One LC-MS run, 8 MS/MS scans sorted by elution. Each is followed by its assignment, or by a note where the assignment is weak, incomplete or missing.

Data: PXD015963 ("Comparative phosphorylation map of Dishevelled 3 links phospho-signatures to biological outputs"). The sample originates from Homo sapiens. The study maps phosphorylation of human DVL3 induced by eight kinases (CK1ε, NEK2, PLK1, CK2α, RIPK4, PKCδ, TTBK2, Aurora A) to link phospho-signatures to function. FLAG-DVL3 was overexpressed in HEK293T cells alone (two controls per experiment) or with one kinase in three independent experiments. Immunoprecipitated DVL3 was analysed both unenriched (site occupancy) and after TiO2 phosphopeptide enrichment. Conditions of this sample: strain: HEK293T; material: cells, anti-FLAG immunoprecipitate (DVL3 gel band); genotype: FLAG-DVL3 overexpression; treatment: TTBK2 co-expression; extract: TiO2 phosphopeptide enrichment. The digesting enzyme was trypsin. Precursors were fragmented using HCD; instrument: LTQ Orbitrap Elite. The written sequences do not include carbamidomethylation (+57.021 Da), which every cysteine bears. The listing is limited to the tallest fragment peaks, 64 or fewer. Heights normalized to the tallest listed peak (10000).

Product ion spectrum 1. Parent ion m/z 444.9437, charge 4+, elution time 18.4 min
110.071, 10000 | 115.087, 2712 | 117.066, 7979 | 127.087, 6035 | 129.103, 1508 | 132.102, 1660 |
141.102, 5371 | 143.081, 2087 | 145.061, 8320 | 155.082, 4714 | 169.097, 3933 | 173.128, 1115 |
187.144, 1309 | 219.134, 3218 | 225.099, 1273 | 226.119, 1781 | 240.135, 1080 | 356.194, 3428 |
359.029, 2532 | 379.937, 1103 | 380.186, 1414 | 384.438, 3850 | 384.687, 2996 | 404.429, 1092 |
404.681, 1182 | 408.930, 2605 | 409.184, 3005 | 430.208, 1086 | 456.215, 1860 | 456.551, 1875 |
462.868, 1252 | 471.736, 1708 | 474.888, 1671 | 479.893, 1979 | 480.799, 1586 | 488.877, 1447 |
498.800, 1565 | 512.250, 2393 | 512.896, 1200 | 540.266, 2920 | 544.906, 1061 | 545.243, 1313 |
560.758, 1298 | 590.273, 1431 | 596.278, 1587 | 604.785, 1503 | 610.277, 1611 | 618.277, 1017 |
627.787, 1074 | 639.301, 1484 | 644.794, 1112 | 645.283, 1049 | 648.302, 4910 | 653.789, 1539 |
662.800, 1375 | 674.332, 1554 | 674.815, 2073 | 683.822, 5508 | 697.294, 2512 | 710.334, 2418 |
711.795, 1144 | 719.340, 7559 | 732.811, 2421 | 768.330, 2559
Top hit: SGPAASEHS(+79.97)HRSHHSL 55%; alternatively SGPAASEHSHRS(+79.97)HHSL 40%
Marked peaks (first sequence): 110.07: immonium H, 145.06: b2+, 117.07: a2+, 719.34: y13-H3PO4++, 127.09: internal GP-CO, 683.82: y12-H3PO4++, 141.10: internal PA-CO, 648.30: y11-H3PO4++, 155.08: internal GP, 169.10: internal PA, 356.19: y3+, 219.13: y2+, 409.18: y14++++ isotope, 540.27: y9-H3PO4++, 115.09: internal AA-CO, 408.93: y14++++, 768.33: y13++, 697.29: y11++, 732.81: y12++, 143.08: internal AA, 226.12: internal GPA, 471.74: y8-H3PO4++, 132.10: y1+, 604.79: y10-H3PO4++, 488.88: y12+++, 545.24: y14+++ isotope, 225.10: internal SH, 240.14: internal PAA, 544.91: y14+++

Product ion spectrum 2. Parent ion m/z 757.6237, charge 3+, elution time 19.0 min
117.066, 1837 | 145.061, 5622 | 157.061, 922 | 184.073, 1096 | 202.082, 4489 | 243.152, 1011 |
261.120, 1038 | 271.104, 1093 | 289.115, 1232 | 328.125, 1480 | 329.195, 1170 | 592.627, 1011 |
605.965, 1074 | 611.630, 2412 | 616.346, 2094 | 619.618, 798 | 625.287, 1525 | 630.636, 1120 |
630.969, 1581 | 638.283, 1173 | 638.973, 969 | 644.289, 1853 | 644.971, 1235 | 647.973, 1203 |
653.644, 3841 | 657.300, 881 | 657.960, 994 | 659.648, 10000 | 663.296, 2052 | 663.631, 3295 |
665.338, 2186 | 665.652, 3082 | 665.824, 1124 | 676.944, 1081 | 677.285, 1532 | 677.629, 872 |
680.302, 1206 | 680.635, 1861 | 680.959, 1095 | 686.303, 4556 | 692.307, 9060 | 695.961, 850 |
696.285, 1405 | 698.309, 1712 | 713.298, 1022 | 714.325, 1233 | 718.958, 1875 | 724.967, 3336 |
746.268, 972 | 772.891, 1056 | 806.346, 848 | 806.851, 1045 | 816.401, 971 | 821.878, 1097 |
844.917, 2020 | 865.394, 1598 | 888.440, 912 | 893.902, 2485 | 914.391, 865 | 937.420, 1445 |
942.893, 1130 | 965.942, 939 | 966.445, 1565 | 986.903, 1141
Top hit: SGGSGSES(+79.97)DHTTRS(+79.97)S(+79.97)LRGPR 30%; alternatively SGGSGSES(+79.97)DHTT(+79.97)RS(+79.97)SLRGPR 15%; alternatively SGGSGSES(+79.97)DHTT(+79.97)RSS(+79.97)LRGPR 15%; alternatively SGGSGSES(+79.97)DHT(+79.97)TRS(+79.97)SLRGPR 10%
Marked peaks (first sequence): 145.06: b2+, 202.08: b3+, 724.97: p-H3PO4+++, 665.34: y11-H3PO4++, 117.07: a2+, 328.13: b5-H2O+, 714.33: y11++, 289.12: b4+, 329.20: y3+, 942.89: y16-H3PO4++, 184.07: b3-H2O+, 271.10: b4-H2O+, 806.85: y13-H3PO4++ isotope, 261.12: a4+, 243.15: y4++, 746.27: b9-H3PO4+, 914.39: y15-H3PO4++, 806.35: y13-H3PO4++

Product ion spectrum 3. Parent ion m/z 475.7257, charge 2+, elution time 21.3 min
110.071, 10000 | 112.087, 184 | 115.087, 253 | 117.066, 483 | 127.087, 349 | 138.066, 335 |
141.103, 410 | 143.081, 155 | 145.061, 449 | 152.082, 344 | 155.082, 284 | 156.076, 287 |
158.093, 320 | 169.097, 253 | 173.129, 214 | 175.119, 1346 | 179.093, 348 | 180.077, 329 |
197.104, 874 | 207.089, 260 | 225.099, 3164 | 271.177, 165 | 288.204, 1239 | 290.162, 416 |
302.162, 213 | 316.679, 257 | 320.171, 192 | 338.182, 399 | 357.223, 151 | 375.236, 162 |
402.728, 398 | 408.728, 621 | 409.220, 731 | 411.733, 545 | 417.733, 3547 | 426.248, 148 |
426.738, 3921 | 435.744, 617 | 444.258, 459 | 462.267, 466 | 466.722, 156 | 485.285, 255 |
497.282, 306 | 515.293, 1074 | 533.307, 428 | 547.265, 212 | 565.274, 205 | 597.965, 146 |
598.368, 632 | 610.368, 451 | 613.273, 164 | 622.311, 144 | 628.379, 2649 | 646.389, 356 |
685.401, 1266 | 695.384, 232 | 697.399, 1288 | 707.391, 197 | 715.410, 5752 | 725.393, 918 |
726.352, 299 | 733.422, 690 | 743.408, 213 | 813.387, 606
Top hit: HSLAS(+79.97)SLR 75%; alternatively HSLASS(+79.97)LR 25%
Marked peaks (first sequence): 110.07: immonium H, 715.41: y7-H3PO4+, 426.74: p-H3PO4++, 225.10: b2+, 628.38: y6-H3PO4+, 175.12: y1+, 288.20: y2+, 515.29: y5-H3PO4+, 197.10: a2+, 409.22: b4+, 813.39: y7+, 444.26: y4-H3PO4+, 338.18: b3+, 158.09: y1-NH3+, 726.35: y6+, 207.09: b2-H2O+, 565.27: b6-H3PO4+, 320.17: b3-H2O+, 112.09: immonium R-NH3, 271.18: y2-NH3+, 613.27: y5+, 375.24: y3+, 466.72: p-H2O++, 357.22: y3-H2O+

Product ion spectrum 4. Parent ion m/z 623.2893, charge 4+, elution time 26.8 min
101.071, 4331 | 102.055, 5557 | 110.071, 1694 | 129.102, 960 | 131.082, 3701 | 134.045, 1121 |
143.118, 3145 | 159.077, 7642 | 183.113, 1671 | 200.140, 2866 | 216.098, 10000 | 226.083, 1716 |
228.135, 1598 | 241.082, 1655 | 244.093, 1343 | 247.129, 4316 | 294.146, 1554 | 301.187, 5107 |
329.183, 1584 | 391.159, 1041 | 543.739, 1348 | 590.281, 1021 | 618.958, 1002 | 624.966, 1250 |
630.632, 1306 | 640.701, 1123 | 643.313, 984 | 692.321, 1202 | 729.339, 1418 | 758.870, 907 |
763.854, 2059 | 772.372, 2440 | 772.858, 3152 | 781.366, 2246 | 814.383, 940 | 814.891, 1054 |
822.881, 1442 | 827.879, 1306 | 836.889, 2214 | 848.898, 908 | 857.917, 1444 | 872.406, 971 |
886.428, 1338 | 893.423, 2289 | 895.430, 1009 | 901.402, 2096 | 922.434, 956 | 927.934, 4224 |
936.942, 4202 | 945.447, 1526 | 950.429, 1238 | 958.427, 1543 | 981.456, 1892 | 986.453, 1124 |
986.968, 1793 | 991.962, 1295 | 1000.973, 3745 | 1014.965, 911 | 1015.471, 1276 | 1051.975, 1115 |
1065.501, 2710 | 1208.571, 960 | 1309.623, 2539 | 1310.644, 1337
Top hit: TGGIGDSRPPSFHPHAGGGSQENLD 90%
Calculated monoisotopic mass: 2489.1320 Da; Cleavage: one end was not made by the enzyme
Marked peaks: 216.10: b3+, 159.08: b2+, 102.06: immonium E, 301.19: a4+, 101.07: immonium Q, 247.13: y2+, 927.93: b20-H2O++, 936.94: b20++, 1000.97: b21++, 131.08: a2+, 200.14: internal NL-CO, 1065.50: b22++, 1309.62: b13+, 772.37: b15++, 893.42: b19++, 763.85: b15-NH3++, 226.08: internal EN-H2O, 110.07: immonium H, 228.14: internal NL, 329.18: b4+, 244.09: internal EN, 991.96: b21-H2O++, 624.97: b20+++, 986.45: y19-H2O++, 134.05: y1+

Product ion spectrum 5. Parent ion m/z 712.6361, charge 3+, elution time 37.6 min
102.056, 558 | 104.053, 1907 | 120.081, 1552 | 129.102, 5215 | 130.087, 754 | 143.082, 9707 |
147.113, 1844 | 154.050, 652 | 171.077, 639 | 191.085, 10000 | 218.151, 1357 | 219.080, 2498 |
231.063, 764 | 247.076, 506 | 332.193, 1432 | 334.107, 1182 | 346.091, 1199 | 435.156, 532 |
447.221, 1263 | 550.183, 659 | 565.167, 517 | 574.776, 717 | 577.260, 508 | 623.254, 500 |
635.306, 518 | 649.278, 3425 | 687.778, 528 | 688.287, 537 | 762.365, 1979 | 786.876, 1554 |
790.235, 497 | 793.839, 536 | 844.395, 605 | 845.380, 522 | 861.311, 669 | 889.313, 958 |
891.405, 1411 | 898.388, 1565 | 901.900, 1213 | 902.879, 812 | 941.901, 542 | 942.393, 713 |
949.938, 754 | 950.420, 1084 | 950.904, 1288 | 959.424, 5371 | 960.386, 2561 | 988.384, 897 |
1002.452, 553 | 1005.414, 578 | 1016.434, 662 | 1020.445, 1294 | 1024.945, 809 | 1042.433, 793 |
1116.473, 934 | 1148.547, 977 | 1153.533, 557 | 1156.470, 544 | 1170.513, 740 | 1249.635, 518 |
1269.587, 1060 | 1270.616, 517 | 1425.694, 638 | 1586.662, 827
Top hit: no confident match

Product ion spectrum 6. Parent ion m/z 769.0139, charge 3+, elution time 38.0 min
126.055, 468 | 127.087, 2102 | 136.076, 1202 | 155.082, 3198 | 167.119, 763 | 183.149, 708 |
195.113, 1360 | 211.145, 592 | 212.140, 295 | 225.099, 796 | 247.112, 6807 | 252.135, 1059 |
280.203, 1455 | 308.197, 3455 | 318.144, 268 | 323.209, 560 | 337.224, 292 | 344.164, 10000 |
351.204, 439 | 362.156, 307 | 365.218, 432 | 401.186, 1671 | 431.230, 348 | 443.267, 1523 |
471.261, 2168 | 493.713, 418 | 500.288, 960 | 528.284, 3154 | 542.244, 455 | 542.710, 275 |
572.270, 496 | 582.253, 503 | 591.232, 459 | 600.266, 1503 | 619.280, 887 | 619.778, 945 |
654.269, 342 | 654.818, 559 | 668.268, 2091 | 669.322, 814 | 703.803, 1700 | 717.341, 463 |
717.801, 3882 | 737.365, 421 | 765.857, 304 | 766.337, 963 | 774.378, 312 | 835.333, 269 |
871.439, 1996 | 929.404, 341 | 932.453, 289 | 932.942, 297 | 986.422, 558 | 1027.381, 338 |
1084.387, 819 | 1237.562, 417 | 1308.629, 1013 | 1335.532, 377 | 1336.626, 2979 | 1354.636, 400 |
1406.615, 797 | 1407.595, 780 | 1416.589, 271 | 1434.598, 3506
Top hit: SHHTHPS(+79.97)YGPPGVPPLYGPPM 95%
Calculated monoisotopic mass: 2304.0187 Da; Cleavage: one end was not made by the enzyme
Marked peaks: 344.16: y3+, 247.11: y2+, 717.80: b13++, 1434.60: b13+, 308.20: internal PPL, 155.08: internal GP, 528.28: internal PPLYG, 1336.63: b13-H3PO4+, 471.26: internal PPLY, 127.09: internal GP-CO, 668.27: b12++, 871.44: y8+, 401.19: y4+, 600.27: b5+, 195.11: internal PP, 136.08: immonium Y, 252.14: internal GPP, 766.34: b14++, 619.78: b12-H3PO4++ isotope, 619.28: b12-H3PO4++, 225.10: b2+, 167.12: internal PP-CO, 183.15: internal PL-CO, 211.15: internal PL, 986.42: b9-H3PO4+, 582.25: b5-H2O+, 572.27: a5+, 717.34: b14-H3PO4++, 591.23: b10++, 542.24: b10-H3PO4++, 351.20: internal PPGV, 493.71: b9-H3PO4++, 1237.56: b12-H3PO4+, 1335.53: b12+, 431.23: internal PLYG, 929.40: b8-H3PO4+, 1027.38: b8+, 774.38: y7+, 362.16: b3+, 932.45: b18-H3PO4++, 542.71: b9++, 1416.59: b13-H2O+, 318.14: internal YGP

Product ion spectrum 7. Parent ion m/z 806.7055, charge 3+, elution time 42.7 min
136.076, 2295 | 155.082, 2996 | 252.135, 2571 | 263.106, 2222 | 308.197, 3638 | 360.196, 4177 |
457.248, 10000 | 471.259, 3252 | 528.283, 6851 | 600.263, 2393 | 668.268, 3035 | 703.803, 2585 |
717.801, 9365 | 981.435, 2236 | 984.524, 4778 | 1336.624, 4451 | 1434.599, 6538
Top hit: SHHTHPS(+79.97)YGPPGVPPLYGPPML 40%; alternatively SHHTHPSY(+79.97)GPPGVPPLYGPPML 15%
Marked peaks (first sequence): 457.25: y4+, 717.80: b13++, 528.28: internal PPLYG, 1434.60: b13+, 984.52: y9+, 1336.62: b13-H3PO4+, 360.20: y3+, 308.20: internal PPL, 471.26: internal PPLY, 668.27: b12++, 155.08: internal GP, 252.14: internal GPP, 600.26: b5+, 136.08: immonium Y, 981.44: b18++

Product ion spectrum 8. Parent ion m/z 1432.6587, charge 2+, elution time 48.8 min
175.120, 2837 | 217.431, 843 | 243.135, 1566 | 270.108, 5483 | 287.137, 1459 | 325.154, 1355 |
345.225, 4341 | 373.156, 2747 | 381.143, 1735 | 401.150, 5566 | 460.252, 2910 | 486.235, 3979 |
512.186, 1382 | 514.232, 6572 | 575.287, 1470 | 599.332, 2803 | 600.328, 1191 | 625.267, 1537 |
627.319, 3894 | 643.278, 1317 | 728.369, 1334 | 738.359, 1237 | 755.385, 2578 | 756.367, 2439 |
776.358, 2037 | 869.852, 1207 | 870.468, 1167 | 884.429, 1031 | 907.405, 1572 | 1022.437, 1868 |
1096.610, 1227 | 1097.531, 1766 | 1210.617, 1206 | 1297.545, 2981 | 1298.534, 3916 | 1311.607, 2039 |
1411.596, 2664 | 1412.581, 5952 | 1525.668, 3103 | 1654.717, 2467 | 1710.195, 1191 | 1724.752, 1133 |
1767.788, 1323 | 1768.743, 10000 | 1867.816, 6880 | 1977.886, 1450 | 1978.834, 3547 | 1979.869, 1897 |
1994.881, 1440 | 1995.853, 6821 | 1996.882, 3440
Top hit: IEPGDMLLQVNEINFEN(+0.98)MSNDDAVR 98%
Calculated monoisotopic mass: 2863.3004 Da
Marked peaks: 1768.74: y15+, 1867.82: y16+, 1995.85: y17+, 514.23: internal PGDML, 1412.58: y12+, 401.15: internal PGDM, 270.11: internal PGD, 345.23: y3+, 1298.53: y11+, 627.32: internal PGDMLL, 1978.83: y17-NH3+, 1525.67: y13+, 460.25: y4+, 175.12: y1+, 1654.72: y14+, 756.37: b7+, 1311.61: y23++, 776.36: y7+, 1022.44: y9+, 907.41: y8+, 243.14: b2+, 625.27: b6-H2O+, 575.29: y5+, 1977.89: y17-H2O+, 728.37: a7+, 643.28: b6+, 738.36: b7-H2O+, 1210.62: b11+